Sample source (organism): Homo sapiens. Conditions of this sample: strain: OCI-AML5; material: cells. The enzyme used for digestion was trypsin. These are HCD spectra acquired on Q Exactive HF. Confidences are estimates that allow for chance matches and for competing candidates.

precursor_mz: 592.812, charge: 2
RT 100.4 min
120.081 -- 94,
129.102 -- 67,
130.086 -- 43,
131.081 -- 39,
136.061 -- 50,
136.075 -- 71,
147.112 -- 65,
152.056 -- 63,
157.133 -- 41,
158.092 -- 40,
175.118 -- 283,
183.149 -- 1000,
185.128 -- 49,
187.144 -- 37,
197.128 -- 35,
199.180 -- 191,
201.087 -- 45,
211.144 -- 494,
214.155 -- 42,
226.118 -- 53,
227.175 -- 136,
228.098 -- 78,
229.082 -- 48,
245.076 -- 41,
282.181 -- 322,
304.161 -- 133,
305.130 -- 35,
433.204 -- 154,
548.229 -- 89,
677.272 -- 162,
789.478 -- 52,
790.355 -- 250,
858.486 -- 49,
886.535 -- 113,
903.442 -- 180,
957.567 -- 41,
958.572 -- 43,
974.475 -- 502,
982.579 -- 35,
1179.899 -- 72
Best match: (+26.02)-ALALLEDEER (likely, 80%) / something else (unlikely, 20%)
Ion assignments: 183.149 a2, 974.475 y8, 211.144 b2, 282.181 b3, 175.118 y1, 790.355 y6, 199.180 int(LL-CO), 903.442 y7, 677.272 y5, 433.204 y3, 227.175 int(LL), 304.161 y2, 548.229 y4, 185.128 int(LA), 245.076 int(ED), 157.133 int(LA-CO), 158.092 y1-NH3